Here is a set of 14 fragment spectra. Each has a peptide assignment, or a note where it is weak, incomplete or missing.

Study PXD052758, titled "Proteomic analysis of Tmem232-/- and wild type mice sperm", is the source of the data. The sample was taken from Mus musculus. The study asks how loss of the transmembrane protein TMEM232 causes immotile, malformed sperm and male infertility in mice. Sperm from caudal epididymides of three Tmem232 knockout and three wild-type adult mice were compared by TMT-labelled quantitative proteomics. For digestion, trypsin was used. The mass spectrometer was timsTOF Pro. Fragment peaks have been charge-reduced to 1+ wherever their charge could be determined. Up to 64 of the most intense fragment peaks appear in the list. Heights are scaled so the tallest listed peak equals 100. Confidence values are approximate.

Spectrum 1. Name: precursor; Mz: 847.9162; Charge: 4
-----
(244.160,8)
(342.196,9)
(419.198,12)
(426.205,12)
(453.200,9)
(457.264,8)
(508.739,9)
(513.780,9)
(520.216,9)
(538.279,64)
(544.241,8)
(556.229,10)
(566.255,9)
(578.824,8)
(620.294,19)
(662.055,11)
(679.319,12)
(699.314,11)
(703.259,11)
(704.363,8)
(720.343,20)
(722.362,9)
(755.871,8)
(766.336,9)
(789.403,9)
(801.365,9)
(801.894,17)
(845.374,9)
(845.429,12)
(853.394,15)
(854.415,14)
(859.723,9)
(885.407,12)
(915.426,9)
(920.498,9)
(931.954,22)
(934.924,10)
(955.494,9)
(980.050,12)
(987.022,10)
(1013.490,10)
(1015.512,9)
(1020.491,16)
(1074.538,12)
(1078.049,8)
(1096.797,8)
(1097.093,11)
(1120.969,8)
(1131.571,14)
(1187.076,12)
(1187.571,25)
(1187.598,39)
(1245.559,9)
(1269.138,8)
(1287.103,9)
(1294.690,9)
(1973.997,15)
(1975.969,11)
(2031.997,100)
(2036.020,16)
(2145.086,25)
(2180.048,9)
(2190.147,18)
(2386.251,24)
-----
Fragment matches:
ion	m/z
y6+	720.343
y11+	1187.571
y14++	801.365
y18+	2031.997
y19+	2145.086
y21++	1187.076
b5+	538.279
b7+	722.362
b8+	853.394
b9++	508.739
b12++	679.319
b7-H2O+	704.363
b13-NH3++	699.314
b14-NH3++	755.871
Best hit: HGMVIPSMYNNLGLFINHYPN(deam)GVVTVNC(cam)AR (leaning)

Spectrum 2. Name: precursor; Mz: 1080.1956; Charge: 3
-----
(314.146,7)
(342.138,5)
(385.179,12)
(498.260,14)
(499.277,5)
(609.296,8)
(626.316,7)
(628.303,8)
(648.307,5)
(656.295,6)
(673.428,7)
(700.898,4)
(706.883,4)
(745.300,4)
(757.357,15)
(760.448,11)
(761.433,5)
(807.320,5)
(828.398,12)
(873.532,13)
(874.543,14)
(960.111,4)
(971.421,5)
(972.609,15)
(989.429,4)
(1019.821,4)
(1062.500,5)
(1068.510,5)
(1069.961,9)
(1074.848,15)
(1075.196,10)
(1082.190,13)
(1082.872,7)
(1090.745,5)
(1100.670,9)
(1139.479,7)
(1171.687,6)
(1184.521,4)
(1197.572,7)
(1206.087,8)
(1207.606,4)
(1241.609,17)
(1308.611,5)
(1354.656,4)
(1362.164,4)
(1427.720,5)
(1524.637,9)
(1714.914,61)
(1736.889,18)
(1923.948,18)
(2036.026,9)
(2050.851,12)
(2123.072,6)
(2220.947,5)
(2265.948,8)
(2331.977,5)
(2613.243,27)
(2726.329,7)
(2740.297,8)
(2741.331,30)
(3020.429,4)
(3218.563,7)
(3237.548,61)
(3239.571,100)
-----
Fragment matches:
ion	m/z
y7+	673.428
y8+	760.448
y9+	873.532
y10+	972.609
y11+	1100.670
y12+	1171.687
y14++	700.898
y17+	1714.914
y20+	2036.026
y21+	2123.072
y23++	1206.087
y24++	1241.609
y25+	2613.243
y26+	2741.331
y27++	1427.720
b3+	314.146
b4+	385.179
b5+	498.260
b6+	626.316
b7+	757.357
b8+	828.398
b14+	1524.637
y23-NH3++	1197.572
y26-H2O++	1362.164
b6-NH3+	609.296
b9-NH3+	971.421
b19-NH3+	2050.851
y9+ iso1	874.543
Best hit: ANQAIQMAC(cam)QSLGEPGC(cam)TQAQVLSAATIVAK and a sodium ion in place of a proton (+21.982 Da), position not fixed by the fragments (fairly confident)

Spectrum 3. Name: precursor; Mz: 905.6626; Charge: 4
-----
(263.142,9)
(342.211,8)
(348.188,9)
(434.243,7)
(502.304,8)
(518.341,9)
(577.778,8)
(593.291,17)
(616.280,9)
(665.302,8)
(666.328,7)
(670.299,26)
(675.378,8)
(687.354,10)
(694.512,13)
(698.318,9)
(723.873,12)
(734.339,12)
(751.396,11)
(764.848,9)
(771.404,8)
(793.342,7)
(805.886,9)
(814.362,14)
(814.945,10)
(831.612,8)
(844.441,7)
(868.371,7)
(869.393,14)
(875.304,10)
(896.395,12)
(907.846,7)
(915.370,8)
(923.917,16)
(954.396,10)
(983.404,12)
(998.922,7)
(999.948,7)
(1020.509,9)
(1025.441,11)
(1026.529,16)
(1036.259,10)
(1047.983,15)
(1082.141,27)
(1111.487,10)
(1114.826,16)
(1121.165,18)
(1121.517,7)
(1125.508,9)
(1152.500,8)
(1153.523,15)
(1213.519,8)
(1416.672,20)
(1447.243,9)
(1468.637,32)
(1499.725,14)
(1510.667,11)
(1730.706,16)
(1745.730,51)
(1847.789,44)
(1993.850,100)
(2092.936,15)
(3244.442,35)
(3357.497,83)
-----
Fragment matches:
ion	m/z
y5+	593.291
y8+	983.404
y11++	670.299
y15+	1745.730
y17+	1993.850
y18+	2092.936
y18+++	698.318
y27+++	1025.441
y29+	3244.442
y29+++	1082.141
y30+	3357.497
b2+	263.142
b6+	675.378
b9+	1026.529
y16-NH3++	915.370
b14-NH3+	1510.667
Best hit: YVIGLEDHVGSNDQVFTYN(deam)GANLETC(cam)EHSHGR (leaning); else YVIGLEDHVGSN(deam)DQVFTYNGANLETC(cam)EHSHGR (doubtful)
Localization is not certain.

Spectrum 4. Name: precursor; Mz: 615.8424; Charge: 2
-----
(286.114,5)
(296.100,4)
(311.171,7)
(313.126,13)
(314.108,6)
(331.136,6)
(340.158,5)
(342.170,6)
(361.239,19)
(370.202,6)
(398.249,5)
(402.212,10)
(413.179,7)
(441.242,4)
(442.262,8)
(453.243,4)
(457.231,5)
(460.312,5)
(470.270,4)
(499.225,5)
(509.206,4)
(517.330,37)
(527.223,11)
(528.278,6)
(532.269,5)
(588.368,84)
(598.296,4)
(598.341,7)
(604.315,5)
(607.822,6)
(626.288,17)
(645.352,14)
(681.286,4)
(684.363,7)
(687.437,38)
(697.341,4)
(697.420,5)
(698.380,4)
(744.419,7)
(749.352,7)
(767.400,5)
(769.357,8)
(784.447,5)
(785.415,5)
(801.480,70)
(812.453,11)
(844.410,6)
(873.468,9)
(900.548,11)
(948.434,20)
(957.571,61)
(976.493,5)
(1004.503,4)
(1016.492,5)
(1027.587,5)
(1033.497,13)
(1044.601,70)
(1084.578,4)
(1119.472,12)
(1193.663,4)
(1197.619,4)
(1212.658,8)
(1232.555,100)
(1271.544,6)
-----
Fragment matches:
ion	m/z
y3+	361.239
y4+	460.312
y5+	517.330
y6+	588.368
y7+	687.437
y8+	801.480
y9+	900.548
y10+	957.571
y11+	1044.601
b3+	331.136
b11+	1084.578
y8-NH3+	784.447
y9-NH3++	442.262
b3-H2O+	313.126
b5-NH3+	527.223
b6-NH3+	626.288
Best hit: WSGVNVAGVTLK (confident)
Calculated mass: 1229.6768 Da; Share of listed intensity explained: 53%; Cleavages seen: 10 of 11

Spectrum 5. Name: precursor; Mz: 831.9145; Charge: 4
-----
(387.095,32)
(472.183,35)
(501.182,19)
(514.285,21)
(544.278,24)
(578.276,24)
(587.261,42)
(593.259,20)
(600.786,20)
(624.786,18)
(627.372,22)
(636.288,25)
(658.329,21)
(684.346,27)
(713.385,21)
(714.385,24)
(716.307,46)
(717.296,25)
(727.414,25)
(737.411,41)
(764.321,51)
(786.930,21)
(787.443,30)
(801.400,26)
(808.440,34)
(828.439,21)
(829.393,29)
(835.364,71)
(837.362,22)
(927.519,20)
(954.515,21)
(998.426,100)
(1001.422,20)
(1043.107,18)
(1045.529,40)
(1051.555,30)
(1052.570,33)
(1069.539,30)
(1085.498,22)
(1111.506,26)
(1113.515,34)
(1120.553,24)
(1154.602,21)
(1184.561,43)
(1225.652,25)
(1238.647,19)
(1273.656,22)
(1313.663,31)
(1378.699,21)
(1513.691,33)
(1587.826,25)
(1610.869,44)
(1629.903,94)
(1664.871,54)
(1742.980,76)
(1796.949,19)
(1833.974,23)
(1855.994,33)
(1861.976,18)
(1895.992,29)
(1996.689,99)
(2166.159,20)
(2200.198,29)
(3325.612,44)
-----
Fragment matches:
ion	m/z
y9+	1085.498
y10++	624.786
y20++	1184.561
b7+	716.307
b8+	829.393
b11++	600.786
b12+	1313.663
b15+	1610.869
b20++	1120.553
b6-H2O+	587.261
b18-H2O+	1895.992
a8+	801.400
Best hit: MGAM(ox)VVE(-h2o)LKENLLALTTTYYNEGHC(cam)VLEK (doubtful); else M(ox)GAMVVE(-h2o)LKENLLALTTTYYNEGHC(cam)VLEK (doubtful)
Localization is not certain.

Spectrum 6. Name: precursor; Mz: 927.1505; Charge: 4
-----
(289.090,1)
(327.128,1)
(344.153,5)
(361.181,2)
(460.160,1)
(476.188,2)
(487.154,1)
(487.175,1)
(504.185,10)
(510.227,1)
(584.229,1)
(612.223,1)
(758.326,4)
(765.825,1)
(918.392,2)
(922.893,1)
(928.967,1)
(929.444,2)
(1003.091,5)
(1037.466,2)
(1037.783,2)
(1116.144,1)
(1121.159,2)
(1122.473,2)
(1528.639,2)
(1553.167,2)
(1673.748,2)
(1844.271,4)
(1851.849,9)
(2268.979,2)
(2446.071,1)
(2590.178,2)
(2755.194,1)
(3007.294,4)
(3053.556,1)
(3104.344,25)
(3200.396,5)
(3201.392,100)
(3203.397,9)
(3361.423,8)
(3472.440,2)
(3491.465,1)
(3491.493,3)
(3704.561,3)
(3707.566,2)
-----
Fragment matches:
ion	m/z
y6+	758.326
y12+	1528.639
y12+++	510.227
y21+	2590.178
y24+	3007.294
y24+++	1003.091
y25+	3104.344
y26+	3201.392
y27+	3361.423
y27+++	1121.159
b3+	344.153
b4+	504.185
y28-NH3+	3472.440
b3-NH3+	327.128
b4-NH3+	487.154
precursor+	3704.561
int(PPPC(cam)C(cam))	612.223
Best hit: TNQC(cam)PPPC(cam)C(cam)PPKPC(cam)C(cam)PPKPC(cam)C(cam)PQKPPC(cam)C(cam)PK as its M+1 isotope (tentative)

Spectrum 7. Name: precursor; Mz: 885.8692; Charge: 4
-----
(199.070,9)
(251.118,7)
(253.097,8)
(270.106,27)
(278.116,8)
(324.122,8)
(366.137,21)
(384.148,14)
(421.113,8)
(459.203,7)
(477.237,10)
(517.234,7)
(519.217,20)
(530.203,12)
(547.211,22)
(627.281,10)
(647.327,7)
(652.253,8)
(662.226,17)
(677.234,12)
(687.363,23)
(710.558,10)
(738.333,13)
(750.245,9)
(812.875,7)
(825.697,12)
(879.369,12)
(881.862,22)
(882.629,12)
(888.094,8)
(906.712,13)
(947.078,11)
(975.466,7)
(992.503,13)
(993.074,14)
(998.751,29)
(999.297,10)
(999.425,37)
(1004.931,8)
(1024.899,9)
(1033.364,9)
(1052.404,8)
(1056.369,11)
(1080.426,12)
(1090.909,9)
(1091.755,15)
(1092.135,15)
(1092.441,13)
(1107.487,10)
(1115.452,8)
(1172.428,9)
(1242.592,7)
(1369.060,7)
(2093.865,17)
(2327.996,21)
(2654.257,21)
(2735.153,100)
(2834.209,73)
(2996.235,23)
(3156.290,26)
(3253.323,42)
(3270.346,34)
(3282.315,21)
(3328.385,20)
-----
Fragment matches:
ion	m/z
y5+	477.237
y7+	687.363
y23+	2735.153
y24+	2834.209
y25+++	998.751
b2+	199.070
b3+	270.106
b4+	384.148
b5+	547.211
y14-H2O++	812.875
y27-H2O+	3253.323
b4-H2O+	366.137
a5+	519.217
int(C(cam)ANI)	459.203
Best hit: (+26)-DGANYC(cam)VTC(cam)FDSHC(cam)ANIC(cam)QEC(cam)HKPIGADSK (doubtful)

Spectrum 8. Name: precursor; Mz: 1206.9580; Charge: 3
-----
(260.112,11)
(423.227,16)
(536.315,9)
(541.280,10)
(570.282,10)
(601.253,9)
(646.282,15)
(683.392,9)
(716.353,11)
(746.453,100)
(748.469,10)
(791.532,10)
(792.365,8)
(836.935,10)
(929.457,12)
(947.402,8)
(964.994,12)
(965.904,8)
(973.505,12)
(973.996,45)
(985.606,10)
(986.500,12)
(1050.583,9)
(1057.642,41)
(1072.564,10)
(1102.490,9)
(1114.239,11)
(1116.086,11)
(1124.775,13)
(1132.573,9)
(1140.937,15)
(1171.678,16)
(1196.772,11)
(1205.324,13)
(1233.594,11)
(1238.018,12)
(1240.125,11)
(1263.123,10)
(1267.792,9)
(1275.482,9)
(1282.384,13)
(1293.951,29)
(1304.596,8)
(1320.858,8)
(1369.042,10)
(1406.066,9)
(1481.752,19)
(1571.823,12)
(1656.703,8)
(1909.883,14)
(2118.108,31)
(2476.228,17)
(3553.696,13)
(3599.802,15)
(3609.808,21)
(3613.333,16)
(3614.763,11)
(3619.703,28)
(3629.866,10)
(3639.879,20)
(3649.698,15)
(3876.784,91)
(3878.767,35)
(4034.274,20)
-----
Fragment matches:
ion	m/z
y3+	423.227
y4+	536.315
y6+	746.453
y9+	1057.642
y10+	1171.678
y17++	973.505
y19+	2118.108
y20++	1116.086
b6+	570.282
b9+	929.457
y17-NH3++	964.994
b14-H2O+	1481.752
int(PSQDAF)	646.282
Best hit: EAVAQAPVYQEVTLATPSQDAFENPTLPIITFR as its M+2 isotope (fairly confident)
Calculated mass: 3615.8461 Da; Share of listed intensity explained: 29%; Cleavages seen: 10 of 32

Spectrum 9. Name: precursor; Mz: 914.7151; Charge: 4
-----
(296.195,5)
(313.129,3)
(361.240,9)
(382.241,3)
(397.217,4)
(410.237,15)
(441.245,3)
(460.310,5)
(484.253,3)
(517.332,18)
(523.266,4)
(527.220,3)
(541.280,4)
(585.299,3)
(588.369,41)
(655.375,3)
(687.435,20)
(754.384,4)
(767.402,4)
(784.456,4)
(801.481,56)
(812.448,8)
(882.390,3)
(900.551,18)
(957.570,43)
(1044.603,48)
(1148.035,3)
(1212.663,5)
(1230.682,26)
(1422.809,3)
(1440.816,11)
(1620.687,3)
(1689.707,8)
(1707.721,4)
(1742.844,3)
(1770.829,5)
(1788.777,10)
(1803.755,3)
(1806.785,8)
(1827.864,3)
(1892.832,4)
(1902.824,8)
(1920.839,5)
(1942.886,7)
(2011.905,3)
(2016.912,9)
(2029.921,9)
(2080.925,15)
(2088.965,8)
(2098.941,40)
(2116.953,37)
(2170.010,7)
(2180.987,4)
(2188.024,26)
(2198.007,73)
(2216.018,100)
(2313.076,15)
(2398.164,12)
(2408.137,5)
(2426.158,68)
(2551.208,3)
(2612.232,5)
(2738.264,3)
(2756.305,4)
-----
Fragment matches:
ion	m/z
y3+	361.240
y4+	460.310
y5+	517.332
y6+	588.369
y7+	687.435
y8+	801.481
y9+	900.551
y10+	957.570
y11+	1044.603
y12+	1230.682
y14+	1440.816
b3+	296.195
b4+	410.237
b16+	1770.829
b17+	1827.864
b18+	1942.886
b19+	2029.921
b20+	2116.953
b21+	2216.018
b22+	2313.076
b23+	2426.158
b24+	2612.232
b26+	2756.305
y8-NH3+	784.456
y12-H2O+	1212.663
y14-H2O+	1422.809
b19-H2O+	2011.905
b20-H2O+	2098.941
b21-H2O+	2198.007
b22-H2O++	1148.035
b23-H2O+	2408.137
b26-H2O+	2738.264
a4+	382.241
a16+	1742.844
a20+	2088.965
a21+	2188.024
a23+	2398.164
int(PIWS)	484.253
int(PIWSG)	541.280
Best hit: (+26)-LGVNPTSC(cam)HGWVLGEHGDSSVPIWSGVNVAGVTLK (fairly confident)
Calculated mass: 3654.8253 Da; Share of listed intensity explained: 85%; Cleavages seen: 19 of 34

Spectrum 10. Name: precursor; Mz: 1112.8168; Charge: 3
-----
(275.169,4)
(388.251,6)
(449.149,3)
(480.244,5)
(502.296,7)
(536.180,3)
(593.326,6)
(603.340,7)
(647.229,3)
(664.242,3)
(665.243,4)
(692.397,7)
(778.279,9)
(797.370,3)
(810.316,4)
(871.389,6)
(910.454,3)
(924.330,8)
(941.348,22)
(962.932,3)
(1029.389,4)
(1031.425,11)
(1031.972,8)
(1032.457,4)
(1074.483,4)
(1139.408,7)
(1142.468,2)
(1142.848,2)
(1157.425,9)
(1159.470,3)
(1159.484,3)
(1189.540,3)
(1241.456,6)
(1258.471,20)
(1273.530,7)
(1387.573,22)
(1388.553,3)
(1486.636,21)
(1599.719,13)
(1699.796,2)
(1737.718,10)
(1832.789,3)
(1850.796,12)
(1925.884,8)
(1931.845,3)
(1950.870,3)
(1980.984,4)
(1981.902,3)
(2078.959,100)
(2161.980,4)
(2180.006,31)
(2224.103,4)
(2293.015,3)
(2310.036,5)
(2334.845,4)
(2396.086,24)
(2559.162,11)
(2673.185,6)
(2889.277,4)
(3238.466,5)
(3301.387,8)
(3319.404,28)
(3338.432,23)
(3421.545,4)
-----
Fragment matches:
ion	m/z
y2+	275.169
y3+	388.251
y4+	502.296
y5+	603.340
y7+	871.389
y8+	1031.425
y9+	1159.484
y10+	1273.530
y11+	1387.573
y12+	1486.636
y13+	1599.719
y16++	962.932
y17+	1981.902
y18+	2078.959
y19+	2180.006
y21+	2396.086
y22+	2559.162
y23+	2673.185
b4+	449.149
b5+	536.180
b6+	664.242
b7+	778.279
b8+	941.348
b10+	1157.425
b11+	1258.471
b16+	1737.718
b17+	1850.796
y9-NH3+	1142.468
y18-H3PO4+	1980.984
y19-H2O+	2161.980
y21-H2O++	1189.540
b8-NH3+	924.330
b10-H2O+	1139.408
b11-NH3+	1241.456
b17-H2O+	1832.789
b18-H2O+	1931.845
int(PGPEV)	480.244
int(PGPEVI)	593.326
Best hit: DAMMSQNYSETPGPEVIVNNQC(cam)S(ph)TTNLQK (fairly confident); else DAMMSQNYSETPGPEVIVNNQC(cam)ST(ph)TNLQK (doubtful)
Localization is not certain.
Calculated mass: 3335.4146 Da; Share of listed intensity explained: 74%; Cleavages seen: 20 of 28

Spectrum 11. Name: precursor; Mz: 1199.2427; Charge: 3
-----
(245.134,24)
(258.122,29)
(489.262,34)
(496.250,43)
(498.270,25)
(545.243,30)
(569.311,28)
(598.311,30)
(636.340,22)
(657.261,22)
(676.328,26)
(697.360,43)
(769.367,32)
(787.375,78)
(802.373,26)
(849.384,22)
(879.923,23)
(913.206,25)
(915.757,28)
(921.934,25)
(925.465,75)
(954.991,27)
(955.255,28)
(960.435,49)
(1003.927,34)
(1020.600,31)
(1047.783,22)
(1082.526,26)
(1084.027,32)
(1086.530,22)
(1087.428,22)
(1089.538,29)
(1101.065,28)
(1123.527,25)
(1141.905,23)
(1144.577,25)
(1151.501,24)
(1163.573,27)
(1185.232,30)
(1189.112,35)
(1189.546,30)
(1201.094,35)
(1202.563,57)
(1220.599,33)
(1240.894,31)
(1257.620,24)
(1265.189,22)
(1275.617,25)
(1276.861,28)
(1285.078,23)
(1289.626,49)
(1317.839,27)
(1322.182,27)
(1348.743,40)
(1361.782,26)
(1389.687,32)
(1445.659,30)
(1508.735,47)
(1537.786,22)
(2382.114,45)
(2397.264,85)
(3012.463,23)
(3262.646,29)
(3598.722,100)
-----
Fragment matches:
ion	m/z
y3+	496.250
y7+	925.465
y22++	1289.626
b8+	787.375
y25-NH3++	1445.659
b8-H2O+	769.367
Best hit: IESSSPSVTEGQTLDLNC(cam)AVM(ox)GLTYTQVTWYK as its M+1 isotope (tentative)

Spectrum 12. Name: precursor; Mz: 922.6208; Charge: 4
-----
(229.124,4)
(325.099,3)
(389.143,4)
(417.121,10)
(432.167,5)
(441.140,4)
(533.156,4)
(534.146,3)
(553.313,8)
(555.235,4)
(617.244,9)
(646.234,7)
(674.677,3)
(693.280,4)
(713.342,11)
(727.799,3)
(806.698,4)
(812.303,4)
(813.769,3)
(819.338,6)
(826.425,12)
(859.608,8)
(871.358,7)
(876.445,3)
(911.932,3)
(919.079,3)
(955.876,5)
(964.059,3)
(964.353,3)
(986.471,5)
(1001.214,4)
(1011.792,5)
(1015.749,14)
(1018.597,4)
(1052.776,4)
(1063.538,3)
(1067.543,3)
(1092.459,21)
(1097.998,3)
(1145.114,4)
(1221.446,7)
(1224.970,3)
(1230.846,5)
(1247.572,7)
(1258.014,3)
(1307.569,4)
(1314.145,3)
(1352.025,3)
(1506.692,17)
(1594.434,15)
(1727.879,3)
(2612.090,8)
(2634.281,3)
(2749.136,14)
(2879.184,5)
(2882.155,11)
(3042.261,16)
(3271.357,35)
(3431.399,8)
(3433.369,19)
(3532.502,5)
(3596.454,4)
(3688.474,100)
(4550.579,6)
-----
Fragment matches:
ion	m/z
y4+	553.313
y5+	713.342
y6+	826.425
y7+	986.471
y11+	1506.692
y18++	1258.014
y19+	2612.090
y19+++	871.358
y20+	2749.136
y23+++	1052.776
y24+	3271.357
y25+	3431.399
b3+	417.121
b18++	1221.446
Best hit: C(pyrocam)LC(cam)DLYMHPYC(cam)C(cam)C(cam)DLHPYPYC(cam)LC(cam)YSKR (tentative)

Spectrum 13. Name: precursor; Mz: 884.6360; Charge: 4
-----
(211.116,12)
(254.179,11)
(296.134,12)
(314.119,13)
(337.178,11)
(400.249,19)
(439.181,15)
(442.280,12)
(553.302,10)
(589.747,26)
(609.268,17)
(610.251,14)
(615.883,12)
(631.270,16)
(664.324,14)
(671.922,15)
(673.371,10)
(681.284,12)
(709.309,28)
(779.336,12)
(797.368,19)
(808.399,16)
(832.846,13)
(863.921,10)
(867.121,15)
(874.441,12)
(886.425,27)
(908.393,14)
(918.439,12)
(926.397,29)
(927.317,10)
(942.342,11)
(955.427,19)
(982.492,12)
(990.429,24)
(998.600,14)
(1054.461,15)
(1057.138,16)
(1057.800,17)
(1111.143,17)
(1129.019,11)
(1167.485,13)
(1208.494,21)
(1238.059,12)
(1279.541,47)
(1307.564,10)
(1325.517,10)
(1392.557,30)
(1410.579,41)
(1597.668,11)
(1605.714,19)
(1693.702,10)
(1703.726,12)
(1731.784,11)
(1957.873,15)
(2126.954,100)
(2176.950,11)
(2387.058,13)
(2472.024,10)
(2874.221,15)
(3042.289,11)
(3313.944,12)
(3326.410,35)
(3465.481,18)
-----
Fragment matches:
ion	m/z
y17+	1957.873
y20++	1129.019
b7+	797.368
b8+	926.397
b10++	589.747
b11+	1279.541
b12+	1410.579
b15+	1693.702
y19-H2O++	1054.461
b7-H2O+	779.336
b8-H2O+	908.393
b11-H2O++	631.270
b12-H2O+	1392.557
Best hit: AHC(cam)LSEVEHDTMPADLPAIAADFVEDQEVC(cam)K with a potassium ion in place of a proton (+37.956 Da) (unlocalised) (tentative)

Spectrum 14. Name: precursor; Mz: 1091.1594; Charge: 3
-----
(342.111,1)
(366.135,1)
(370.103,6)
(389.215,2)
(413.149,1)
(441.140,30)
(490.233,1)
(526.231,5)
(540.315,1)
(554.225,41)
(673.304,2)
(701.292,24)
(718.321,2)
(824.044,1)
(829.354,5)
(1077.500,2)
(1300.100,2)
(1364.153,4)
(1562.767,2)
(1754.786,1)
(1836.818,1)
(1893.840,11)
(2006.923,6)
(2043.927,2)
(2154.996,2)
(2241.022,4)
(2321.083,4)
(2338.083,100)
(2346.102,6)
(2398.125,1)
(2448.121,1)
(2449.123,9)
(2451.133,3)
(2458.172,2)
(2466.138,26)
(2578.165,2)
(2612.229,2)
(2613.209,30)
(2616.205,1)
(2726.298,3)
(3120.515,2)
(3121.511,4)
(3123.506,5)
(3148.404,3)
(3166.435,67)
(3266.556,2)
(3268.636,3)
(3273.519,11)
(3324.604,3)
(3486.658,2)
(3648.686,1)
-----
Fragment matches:
ion	m/z
y12++	673.304
b9+	1077.500
b18+	2154.996
Best hit: MVQNSDFVRYHYN(deam)GTLLDGTAFDNSYSR (doubtful); else MVQN(deam)SDFVRYHYNGTLLDGTAFDNSYSR (doubtful)